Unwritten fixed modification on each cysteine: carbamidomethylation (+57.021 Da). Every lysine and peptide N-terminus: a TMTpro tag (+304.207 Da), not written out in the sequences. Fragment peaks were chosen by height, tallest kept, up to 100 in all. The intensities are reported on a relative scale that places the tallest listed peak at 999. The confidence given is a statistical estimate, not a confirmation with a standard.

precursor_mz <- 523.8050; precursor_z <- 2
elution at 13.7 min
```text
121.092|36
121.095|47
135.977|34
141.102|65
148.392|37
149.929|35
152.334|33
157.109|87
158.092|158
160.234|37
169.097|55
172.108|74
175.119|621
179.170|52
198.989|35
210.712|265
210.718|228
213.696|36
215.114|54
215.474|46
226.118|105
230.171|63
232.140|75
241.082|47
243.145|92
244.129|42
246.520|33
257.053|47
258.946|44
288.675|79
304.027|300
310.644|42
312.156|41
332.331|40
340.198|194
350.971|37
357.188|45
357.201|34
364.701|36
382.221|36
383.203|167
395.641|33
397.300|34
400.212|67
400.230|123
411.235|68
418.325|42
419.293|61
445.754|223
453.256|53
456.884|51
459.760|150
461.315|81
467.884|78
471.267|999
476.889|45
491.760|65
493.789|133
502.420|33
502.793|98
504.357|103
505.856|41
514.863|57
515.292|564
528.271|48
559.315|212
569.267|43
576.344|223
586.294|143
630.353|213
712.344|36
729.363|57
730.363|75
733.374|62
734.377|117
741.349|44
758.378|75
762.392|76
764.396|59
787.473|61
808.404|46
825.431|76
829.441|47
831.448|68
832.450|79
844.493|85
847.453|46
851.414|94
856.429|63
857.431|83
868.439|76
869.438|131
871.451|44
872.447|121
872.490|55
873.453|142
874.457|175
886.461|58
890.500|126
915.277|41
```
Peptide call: RDAPAGR 95%
Formula: C37[13C]7H76N14[15N]2O13 | Calculated monoisotopic mass: 1045.5953 Da | Precursor error: +0.1 ppm | Share of listed intensity explained: 40% | Bond coverage: 5 of 6 | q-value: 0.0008
Peak identities: 175.119 y(1), 232.140 y(2), 400.230 y(4), 471.267 y(5), 586.294 y(6), 461.315 b(1), 576.344 b(2), 872.490 b(6), 157.109 y(1)-H2O, 158.092 y(1)-NH3, 215.114 y(2)-NH3, 382.221 y(4)-H2O, 383.203 y(4)-NH3, 569.267 y(6)-NH3, 559.315 b(2)-NH3, 630.353 b(3)-NH3, 844.493 a(6), 515.292 prec-NH3++, 226.118 internal PAG

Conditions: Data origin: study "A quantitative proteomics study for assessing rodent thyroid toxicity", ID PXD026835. The sample derives from Rattus norvegicus. Protein digestion was performed with trypsin. Fragment spectra were generated by HCD and measured on Q Exactive HF.